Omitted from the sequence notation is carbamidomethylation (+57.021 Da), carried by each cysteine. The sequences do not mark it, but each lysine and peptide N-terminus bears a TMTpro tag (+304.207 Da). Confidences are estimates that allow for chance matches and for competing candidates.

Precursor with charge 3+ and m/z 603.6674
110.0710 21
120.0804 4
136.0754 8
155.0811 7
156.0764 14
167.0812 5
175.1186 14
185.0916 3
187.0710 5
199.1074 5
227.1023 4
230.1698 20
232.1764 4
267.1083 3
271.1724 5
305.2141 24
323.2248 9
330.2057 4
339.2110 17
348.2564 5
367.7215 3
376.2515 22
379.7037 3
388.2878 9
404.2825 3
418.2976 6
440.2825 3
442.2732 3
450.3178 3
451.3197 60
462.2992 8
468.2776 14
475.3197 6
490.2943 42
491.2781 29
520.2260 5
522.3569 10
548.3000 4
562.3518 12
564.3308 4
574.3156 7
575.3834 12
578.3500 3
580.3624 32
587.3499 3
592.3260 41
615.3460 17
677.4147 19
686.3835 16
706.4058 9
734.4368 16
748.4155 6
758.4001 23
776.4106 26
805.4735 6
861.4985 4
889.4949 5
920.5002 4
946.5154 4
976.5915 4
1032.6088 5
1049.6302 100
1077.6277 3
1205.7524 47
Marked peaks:
  451.3197 y1
  580.3624 y2
  677.4147 y3
  339.2110 y3++
  734.4368 y4
  367.7215 y4++
  920.5002 y6
  376.2515 b1
  491.2781 b2
  592.3260 b3
  776.4106 b5
  889.4949 b6
  946.5154 b7
  562.3518 y2-H2O
  330.2057 y3-H2O++
  574.3156 b3-H2O
  758.4001 b5-H2O
  348.2564 a1
  564.3308 a3
  748.4155 a5
  861.4985 a6
  305.2141 whole tag
Best candidate: ADTPSLGEGPEK (high, 99%)
PTMs: only the fixed ones; Chemical formula: C66[13C]14H131N15[15N]4O27; Calculated monoisotopic mass: 1807.9813 Da; Precursor error: -0.5 ppm; Protein: Syntaxin-binding protein 2 (Stxbp2, Q64324); Precursor neutral mass: 1807.980 Da; Residues whose order the peaks leave open: P4-S5

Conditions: Organism: Mus musculus. Sample details: material: chondrocytes; extract: total protein (unenriched); fraction: 06. Cleaved with trypsin. Acquired on Orbitrap Fusion Lumos.